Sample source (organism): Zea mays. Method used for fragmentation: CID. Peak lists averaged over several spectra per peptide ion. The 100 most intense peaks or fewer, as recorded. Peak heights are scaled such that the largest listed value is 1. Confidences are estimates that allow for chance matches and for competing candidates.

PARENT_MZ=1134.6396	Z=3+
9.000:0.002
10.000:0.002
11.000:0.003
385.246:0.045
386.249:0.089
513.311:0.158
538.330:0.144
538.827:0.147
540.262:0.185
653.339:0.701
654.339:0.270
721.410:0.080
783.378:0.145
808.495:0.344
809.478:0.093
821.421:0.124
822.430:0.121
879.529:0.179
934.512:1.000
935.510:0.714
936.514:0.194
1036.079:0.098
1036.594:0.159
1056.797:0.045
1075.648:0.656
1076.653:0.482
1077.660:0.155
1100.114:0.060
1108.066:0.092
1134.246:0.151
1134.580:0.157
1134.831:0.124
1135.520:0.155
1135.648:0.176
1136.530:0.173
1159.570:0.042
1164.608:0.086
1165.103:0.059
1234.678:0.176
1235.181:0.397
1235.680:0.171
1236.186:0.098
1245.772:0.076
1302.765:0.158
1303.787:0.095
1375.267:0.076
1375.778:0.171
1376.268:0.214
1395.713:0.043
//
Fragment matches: y3 (385.25), y4 (513.31), y10^2 (538.33), y10^2 M+1 (538.83), b5 (540.26), b6 (653.34), b6 M+1 (654.34), y7 (808.50), b8 (821.42), b8 M+1 (822.43), y8 (879.53), b9 (934.51), b9 M+1 (935.51), b9 M+2 (936.51), y10 (1075.65), y10 M+1 (1076.65), y10 M+2 (1077.66), y22^2 (1100.11), y25^2 (1234.68), y25^2 M+1 (1235.18), y25^2 M+2 (1235.68), y25^2 M+3 (1236.19), y12 (1245.77), y13 (1302.77), y13 M+1 (1303.79), y28^2 (1375.27), y28^2 M+1 (1375.78), y28^2 M+2 (1376.27)
Proposed peptide: VDPVEIPAIPTAEPVSGSQVLGGLPVAPVVQPIR 90%
Mods: none
Chemical formula: C155H257N39O46
Calculated mass: 3400.8970 Da
Explained intensity: 79%
Cleavages seen: 12 of 33
Order taken from the database: V1-E5, P7-A8, P10-A12, E13-L21, G23-L24, P25-V26, P28-V30, P32-R34